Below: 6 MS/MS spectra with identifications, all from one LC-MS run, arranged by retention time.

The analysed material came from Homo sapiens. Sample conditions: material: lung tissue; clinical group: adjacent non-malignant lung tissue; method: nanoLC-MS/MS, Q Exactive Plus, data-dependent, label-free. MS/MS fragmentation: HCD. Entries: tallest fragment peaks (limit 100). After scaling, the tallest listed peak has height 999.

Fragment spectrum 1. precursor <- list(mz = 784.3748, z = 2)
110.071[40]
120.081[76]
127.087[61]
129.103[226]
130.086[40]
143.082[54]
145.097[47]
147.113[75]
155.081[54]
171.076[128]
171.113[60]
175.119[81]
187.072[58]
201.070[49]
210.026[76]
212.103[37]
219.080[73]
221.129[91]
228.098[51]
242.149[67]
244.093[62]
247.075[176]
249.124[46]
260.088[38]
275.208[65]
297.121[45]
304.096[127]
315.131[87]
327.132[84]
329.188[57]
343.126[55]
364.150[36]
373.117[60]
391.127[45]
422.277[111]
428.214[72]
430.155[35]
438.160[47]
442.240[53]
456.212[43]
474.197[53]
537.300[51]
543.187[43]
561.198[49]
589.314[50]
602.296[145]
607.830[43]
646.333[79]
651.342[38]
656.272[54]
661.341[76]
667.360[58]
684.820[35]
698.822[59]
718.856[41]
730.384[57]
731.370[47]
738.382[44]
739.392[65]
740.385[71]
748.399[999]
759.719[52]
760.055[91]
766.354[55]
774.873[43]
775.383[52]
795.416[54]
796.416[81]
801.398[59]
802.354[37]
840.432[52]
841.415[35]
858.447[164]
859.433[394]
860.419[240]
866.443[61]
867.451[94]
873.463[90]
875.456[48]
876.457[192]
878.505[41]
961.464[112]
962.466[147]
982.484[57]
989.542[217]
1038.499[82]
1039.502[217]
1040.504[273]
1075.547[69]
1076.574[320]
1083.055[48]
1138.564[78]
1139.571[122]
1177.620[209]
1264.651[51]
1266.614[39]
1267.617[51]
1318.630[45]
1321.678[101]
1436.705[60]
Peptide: MDGSTSIQPNDFKK
Match probability: 0.99
Next best: n/a
Modifications: none
Theoretical neutral mass: 1566.7348 Da
Bond coverage: 13 of 13
Labelled peaks:
y6 748.399
y7-NH3 859.433
y9 1076.574
y1-H2O 129.103
y8 989.542
y10 1177.620
y7 876.457
b2 247.075
y7-H2O 858.447
PNDFK internal 602.296
b3 304.096
y3 422.277
y12 1321.678
PND internal 327.132
Imm-F 120.081
y12++ 661.341
y1 147.113
a2 219.080
IQ internal 242.149
y2 275.208
y13 1436.705
b4-H2O 373.117
y6-H2O 730.384
PNDF internal 474.197
y4 537.300
y11 1264.651
y10++ 589.314
b6-H2O 561.198
y6-NH3 731.370
b4 391.127
y13++ 718.856
y1-NH3 130.086
y5 651.342
DGS internal 260.088
PN internal 212.103

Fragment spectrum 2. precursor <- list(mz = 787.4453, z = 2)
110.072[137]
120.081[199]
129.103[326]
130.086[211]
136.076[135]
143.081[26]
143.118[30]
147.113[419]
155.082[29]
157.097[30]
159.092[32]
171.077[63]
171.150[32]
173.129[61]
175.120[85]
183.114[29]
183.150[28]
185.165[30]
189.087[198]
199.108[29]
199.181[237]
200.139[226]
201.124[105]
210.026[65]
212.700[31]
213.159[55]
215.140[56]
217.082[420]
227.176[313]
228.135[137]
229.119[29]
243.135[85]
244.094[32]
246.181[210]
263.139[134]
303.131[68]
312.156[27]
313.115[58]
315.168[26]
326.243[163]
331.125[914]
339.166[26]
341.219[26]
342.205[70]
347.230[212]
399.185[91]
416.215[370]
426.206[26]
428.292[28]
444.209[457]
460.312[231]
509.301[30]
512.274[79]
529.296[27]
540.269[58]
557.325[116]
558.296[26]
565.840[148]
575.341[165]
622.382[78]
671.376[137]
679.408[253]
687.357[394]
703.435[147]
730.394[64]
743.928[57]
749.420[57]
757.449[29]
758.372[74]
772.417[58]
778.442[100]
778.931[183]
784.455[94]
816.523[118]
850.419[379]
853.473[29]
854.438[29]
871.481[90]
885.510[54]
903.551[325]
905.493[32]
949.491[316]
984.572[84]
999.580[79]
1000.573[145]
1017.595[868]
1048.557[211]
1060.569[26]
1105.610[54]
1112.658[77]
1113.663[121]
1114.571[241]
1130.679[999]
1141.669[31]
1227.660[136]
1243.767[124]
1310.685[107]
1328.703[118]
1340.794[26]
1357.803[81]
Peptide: SENILNSLKDITVK
Match probability: 0.99
Next best: n/a
Modifications: none
Theoretical neutral mass: 1572.8723 Da
Bond coverage: 13 of 13
Labelled peaks:
y10 1130.679
b3 331.125
y9 1017.595
b4 444.209
b2 217.082
y1 147.113
a4 416.215
y1-H2O 129.103
y8 903.551
IL internal 227.176
y12++ 679.408
b10 1114.571
IL-CO internal 199.181
y4 460.312
NI-CO internal 200.139
y3 347.230
y1-NH3 130.086
y2 246.181
a2 189.087
parent-NH3++ 778.931
y5 575.341
y10++ 565.840
y6 703.435
y9-NH3 1000.573
NI internal 228.135
b11 1227.660
y11 1243.767
b12 1328.703
y7 816.523
y5-H2O 557.325
b12-H2O 1310.685
SL internal 201.124
parent-H2O++ 778.442
y12 1357.803
y9-H2O 999.580
y11++ 622.382
y10-H2O 1112.658
b7 758.372
a3 303.131
SL-CO internal 173.129
b3-H2O 313.115
b5-NH3 540.269
y13++ 743.928
IT internal 215.140
EN internal 244.094
y9++ 509.301
SL-H2O internal 183.114
DI internal 229.119
LNS internal 315.168
NIL internal 341.219

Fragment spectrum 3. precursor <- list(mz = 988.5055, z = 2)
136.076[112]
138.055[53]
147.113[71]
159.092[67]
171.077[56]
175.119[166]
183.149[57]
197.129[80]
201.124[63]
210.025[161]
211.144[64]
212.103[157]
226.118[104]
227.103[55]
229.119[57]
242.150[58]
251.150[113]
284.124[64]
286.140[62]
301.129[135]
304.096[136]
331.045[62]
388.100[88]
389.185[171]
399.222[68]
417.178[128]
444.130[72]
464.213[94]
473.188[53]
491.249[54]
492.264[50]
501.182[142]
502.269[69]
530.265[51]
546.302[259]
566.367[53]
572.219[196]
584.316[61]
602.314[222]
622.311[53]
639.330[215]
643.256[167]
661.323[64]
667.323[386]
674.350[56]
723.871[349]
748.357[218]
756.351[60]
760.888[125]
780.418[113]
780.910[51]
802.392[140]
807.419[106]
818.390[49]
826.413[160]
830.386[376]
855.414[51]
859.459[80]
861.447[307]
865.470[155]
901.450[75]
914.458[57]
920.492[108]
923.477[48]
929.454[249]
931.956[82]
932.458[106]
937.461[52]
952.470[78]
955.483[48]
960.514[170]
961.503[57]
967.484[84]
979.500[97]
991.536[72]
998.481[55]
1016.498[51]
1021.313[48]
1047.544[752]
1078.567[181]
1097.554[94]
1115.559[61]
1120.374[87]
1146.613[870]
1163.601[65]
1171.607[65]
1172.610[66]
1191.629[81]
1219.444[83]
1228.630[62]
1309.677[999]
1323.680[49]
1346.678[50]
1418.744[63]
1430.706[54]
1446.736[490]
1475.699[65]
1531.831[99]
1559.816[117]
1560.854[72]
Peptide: MDGLLHYVSVISDNSGLR
Match probability: 0.90
Next best: n/a
Modifications: none
Theoretical neutral mass: 1974.9833 Da
Bond coverage: 13 of 17
Labelled peaks:
y12 1309.677
y11 1146.613
y10 1047.544
y13 1446.736
b6 667.323
b7 830.386
y13++ 723.871
y8 861.447
y5 546.302
b8 929.454
y7 748.357
a6 639.330
a4 389.185
y9 960.514
y1 175.119
y16++ 865.470
a7 802.392
b3 304.096
HY internal 301.129
b4 417.178
y14 1559.816
LH internal 251.150
y14++ 780.418
Imm-Y 136.076
parent-H2O++ 979.500
b10-H2O 1097.554
b17++ 901.450
a5 502.269
DGLL internal 399.222
y6 661.323
IS internal 201.124
DGL internal 286.140
b11 1228.630
b10 1115.559
y17-NH3++ 914.458
b9-H2O 998.481
b13 1430.706
b5 530.265
b9 1016.498

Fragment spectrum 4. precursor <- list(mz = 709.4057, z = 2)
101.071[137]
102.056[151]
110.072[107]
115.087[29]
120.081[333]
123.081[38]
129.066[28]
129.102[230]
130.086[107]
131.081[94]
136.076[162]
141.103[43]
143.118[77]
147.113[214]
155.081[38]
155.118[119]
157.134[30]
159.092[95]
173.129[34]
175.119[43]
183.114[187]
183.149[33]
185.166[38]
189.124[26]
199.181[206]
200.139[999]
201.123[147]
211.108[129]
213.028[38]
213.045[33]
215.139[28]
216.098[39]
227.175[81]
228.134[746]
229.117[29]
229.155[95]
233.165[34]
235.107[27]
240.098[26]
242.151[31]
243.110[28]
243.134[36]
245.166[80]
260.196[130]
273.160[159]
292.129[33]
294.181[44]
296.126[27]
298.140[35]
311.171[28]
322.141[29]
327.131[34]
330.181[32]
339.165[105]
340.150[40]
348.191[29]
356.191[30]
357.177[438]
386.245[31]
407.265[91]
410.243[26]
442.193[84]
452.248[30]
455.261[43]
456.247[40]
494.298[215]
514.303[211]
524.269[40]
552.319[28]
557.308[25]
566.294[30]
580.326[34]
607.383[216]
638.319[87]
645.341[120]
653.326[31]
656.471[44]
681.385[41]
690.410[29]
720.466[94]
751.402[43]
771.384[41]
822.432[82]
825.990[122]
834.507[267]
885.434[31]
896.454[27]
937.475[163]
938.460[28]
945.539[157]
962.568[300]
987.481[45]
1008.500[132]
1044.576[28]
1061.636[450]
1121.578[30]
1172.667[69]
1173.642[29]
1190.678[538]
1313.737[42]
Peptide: NLEVQNILSFLK
Match probability: 0.99
Next best: n/a
Modifications: none
Theoretical neutral mass: 1416.7977 Da
Bond coverage: 10 of 11
Labelled peaks:
a2 200.139
b2 228.134
y10 1190.678
y9 1061.636
b3 357.177
Imm-F 120.081
y8 962.568
y7 834.507
y1-H2O 129.102
y5 607.383
y4 494.298
y1 147.113
IL-CO internal 199.181
LS-H2O internal 183.114
y8-NH3 945.539
Imm-E 102.056
LS internal 201.123
Imm-Q 101.071
y2 260.196
b2-NH3 211.108
y1-NH3 130.086
b3-H2O 339.165
y6 720.466
y3 407.265
IL internal 227.175
y10-H2O 1172.667
VQNI internal 455.261
b4 456.247
b3-NH3 340.150
LE internal 243.134
LS-CO internal 173.129
LSF-H2O internal 330.181
QNI internal 356.191
b5-H2O 566.294
EV internal 229.117
LSF internal 348.191
y10-NH3 1173.642
QN internal 243.110
LE-CO internal 215.139
SF internal 235.107

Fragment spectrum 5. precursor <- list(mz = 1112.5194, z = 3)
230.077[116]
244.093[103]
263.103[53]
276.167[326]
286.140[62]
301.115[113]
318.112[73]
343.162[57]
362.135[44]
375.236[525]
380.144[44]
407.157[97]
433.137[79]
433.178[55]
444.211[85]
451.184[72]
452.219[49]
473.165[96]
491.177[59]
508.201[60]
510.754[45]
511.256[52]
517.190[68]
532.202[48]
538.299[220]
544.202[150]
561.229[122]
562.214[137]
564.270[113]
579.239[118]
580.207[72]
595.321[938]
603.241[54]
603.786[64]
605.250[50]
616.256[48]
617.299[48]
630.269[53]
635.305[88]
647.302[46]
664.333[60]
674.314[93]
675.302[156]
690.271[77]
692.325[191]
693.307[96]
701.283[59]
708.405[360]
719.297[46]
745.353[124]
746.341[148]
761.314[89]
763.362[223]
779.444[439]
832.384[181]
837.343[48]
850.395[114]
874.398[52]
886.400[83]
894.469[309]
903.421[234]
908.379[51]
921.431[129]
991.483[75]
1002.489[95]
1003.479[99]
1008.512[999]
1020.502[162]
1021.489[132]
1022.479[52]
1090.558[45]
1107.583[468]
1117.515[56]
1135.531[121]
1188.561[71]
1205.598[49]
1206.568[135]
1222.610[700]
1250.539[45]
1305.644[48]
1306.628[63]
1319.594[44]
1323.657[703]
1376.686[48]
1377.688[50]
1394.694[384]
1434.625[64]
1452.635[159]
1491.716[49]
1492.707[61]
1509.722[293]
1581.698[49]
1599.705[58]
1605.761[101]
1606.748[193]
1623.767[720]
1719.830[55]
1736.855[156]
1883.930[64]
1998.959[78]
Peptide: QN[Deamidated]YTALASAVDAMDFINDATDVNDALGYVTR
Match probability: 0.99
Next best: n/a
Modifications: deamidation on N2
Theoretical neutral mass: 3334.5300 Da
Bond coverage: 28 of 30
Labelled peaks:
y9 1008.512
y5 595.321
y15 1623.767
y12 1323.657
y11 1222.610
y3 375.236
y10 1107.583
y7 779.444
y13 1394.694
y6 708.405
y2 276.167
y8 894.469
y14 1509.722
b9-H2O 903.421
b7 763.362
y4 538.299
y15-NH3 1606.748
b6 692.325
b8-H2O 832.384
b10 1020.502
b14 1452.635
b6-NH3 675.302
y16 1736.855
b7-NH3 746.341
b5-NH3 562.214
b12 1206.568
b9 921.431
b7-H2O 745.353
b5-H2O 561.229
b11 1135.531
b5 579.239
ND internal 230.077
b8 850.395
NDA internal 301.115
b2 244.093
y15-H2O 1605.761
b10-NH3 1003.479
b3 407.157
b10-H2O 1002.489
b6-H2O 674.314
DAMD internal 433.137
y18 1998.959
y9-NH3 991.483
DAM internal 318.112
N[Deamidated]YTA internal 451.184
b12-H2O 1188.561
y17 1883.930
b14-H2O 1434.625
y12-NH3 1306.628
AVD internal 286.140
y14-NH3 1492.707
b4 508.201
a6 664.333
b4-NH3 491.177
b15 1599.705
IND internal 343.162
b11-H2O 1117.515
y16-NH3 1719.830
DF internal 263.103
y13-H2O isotope 1377.688
y14-H2O 1491.716
b15-H2O 1581.698
y13-H2O 1376.686
y12-H2O 1305.644
y10-NH3 1090.558
b13-H2O 1319.594
N[Deamidated]YT-H2O internal 362.135
N[Deamidated]YT internal 380.144

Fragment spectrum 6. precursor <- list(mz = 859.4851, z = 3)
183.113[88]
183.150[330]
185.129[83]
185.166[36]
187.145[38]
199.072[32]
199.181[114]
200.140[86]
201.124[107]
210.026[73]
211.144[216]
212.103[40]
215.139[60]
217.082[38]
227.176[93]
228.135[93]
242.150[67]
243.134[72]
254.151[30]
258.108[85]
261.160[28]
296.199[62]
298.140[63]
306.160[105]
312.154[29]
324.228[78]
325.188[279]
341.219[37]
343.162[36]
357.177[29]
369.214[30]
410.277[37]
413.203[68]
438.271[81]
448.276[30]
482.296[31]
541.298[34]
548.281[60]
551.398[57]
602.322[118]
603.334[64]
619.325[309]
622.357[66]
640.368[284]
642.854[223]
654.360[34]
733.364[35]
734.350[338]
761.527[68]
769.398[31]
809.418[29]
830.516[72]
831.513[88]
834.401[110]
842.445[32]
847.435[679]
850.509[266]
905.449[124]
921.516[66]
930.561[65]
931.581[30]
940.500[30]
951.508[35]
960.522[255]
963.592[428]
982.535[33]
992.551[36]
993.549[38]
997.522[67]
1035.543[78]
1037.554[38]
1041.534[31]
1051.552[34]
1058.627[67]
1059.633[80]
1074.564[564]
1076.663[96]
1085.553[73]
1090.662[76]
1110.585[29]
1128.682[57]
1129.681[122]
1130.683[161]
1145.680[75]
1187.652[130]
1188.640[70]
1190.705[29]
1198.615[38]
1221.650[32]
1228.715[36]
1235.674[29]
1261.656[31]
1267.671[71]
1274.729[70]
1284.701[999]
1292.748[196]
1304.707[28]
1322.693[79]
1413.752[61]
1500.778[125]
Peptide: DSPIKVPLLLSEPINIIDALEMR
Match probability: 0.99
Next best: n/a
Modifications: none
Theoretical neutral mass: 2575.4295 Da
Bond coverage: 17 of 22
Labelled peaks:
y11 1284.701
y7 847.435
y9 1074.564
b9 963.592
y6 734.350
PI-CO internal 183.150
y5 619.325
b6 640.368
PIN internal 325.188
b8 850.509
y8 960.522
y11++ 642.854
PI internal 211.144
b12 1292.748
y10 1187.652
y13 1500.778
LL-CO internal 199.181
LS internal 201.124
y2 306.160
b10 1076.663
LL internal 227.176
IN internal 228.135
LS-H2O internal 183.113
IN-CO internal 200.140
AL internal 185.129
PINI internal 438.271
b10-NH3 1059.633
PLL internal 324.228
b11-H2O 1145.680
LE internal 243.134
y11-NH3 1267.671
b12-H2O 1274.729
b4 413.203
b6-H2O 622.357
y12 1413.752
LE-CO internal 215.139
y4 548.281
SE internal 217.082
INI internal 341.219
b5 541.298
SE-H2O internal 199.072
b9++ 482.296
b7++ 369.214